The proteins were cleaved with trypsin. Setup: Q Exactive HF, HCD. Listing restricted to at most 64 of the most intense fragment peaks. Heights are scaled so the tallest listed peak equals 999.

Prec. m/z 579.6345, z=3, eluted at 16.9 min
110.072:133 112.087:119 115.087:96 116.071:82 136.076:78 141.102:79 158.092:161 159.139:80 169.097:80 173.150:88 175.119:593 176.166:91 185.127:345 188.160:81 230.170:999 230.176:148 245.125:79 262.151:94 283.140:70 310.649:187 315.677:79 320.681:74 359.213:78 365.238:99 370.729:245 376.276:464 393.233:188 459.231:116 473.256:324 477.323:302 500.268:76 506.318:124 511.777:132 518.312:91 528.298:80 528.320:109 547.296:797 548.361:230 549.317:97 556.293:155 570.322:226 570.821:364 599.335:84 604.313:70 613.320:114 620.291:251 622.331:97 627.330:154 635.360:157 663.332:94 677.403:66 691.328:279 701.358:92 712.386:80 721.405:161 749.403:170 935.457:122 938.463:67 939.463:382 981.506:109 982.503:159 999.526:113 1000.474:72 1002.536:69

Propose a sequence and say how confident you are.
[+229.1629]-ENM[+15.9949]APANSEATK[+229.1629]
Confidence: 99%
Also possible: none

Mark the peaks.
230.170 tag ion
359.213 b1
376.276 y1
473.256 b2
477.323 y2
548.361 y3
556.293 b3-CH4SO
620.291 b3
627.330 b4-CH4SO
663.332 a4
677.403 y4
691.328 b4

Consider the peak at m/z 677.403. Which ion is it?
The peak at m/z 677.403 belongs to y4, i.e. the last 4 residues (EATK), charge 1+.

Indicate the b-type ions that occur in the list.
b1, b2, b3 and b4.

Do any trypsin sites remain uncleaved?
None were missed.

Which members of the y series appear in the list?
y1, y2, y3 and y4.